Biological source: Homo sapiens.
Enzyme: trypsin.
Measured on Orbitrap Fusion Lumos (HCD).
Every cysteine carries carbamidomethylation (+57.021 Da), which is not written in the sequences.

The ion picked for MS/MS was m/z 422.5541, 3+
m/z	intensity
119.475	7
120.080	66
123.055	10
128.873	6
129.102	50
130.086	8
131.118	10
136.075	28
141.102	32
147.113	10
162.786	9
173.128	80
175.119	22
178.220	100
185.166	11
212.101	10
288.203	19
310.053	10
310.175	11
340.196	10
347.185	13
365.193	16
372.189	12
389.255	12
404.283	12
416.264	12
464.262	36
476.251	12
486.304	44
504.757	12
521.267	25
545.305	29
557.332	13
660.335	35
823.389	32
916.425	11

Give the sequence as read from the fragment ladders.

At charge 3+, a precursor m/z of 422.5541 gives a neutral mass of 1264.640 Da.

y-ion ladder, read starting at the C-terminus, from H2O plus a proton (19.018):
y1 175.119: +156.101 = R
y2 288.203: +113.084 = L/I
y3 416.264: +128.061 = Q
y4 545.305: +129.041 = E
y5 660.335: +115.030 = D
y6 823.389: +163.054 = Y
What is left from the last y ion to MH+: 442.26 = a gap of unknown composition

Partial sequence: {442.26}YDEQLR. I and L are not distinguished.

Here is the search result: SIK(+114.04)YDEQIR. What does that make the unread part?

The gap of 442.26 is SIK(+114.04), calculated 442.254.
The whole peptide comes to 1264.641 Da, against 1264.640 measured.

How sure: confident
Peak labels: 175.119 y1, 288.203 y2, 416.264 y3, 545.305 y4, 660.335 y5, 823.389 y6, 173.128 a2, 136.075 imm(Y)